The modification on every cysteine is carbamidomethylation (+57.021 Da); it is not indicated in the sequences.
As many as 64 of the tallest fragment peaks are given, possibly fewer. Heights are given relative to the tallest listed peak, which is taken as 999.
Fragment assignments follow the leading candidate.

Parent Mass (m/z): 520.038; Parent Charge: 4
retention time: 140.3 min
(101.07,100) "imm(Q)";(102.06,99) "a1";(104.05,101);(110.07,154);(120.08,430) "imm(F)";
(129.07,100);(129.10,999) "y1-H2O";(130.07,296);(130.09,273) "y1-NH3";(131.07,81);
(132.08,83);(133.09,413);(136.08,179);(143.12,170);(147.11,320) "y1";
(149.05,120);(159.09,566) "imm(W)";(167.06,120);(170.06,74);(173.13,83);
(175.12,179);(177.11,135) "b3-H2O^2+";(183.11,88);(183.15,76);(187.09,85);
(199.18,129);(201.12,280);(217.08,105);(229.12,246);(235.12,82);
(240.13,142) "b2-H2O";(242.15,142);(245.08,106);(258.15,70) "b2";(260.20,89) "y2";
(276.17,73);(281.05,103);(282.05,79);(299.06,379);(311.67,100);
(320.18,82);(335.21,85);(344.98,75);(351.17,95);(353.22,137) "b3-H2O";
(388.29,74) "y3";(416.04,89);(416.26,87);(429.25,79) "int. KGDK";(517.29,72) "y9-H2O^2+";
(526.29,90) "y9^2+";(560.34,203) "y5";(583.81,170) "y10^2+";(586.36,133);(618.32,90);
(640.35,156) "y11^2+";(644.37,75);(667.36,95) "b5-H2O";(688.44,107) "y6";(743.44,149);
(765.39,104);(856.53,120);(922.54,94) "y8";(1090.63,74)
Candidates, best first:
1. EKLQWLLDESFKGDKIK: 0.99
Calculated mass: 2076.1255 Da
Explained intensity: 45%
Bond coverage: 10 of 16
Protein match: Endoplasmic reticulum aminopeptidase 1 (ERAP1, Q9NZ08)
Position in protein: 812-828
Organism: Homo sapiens
Precursor neutral mass: 2076.123 Da

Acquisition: Sample organism: Homo sapiens. The peptides come from proteins digested with trypsin. Frag. method: HCD.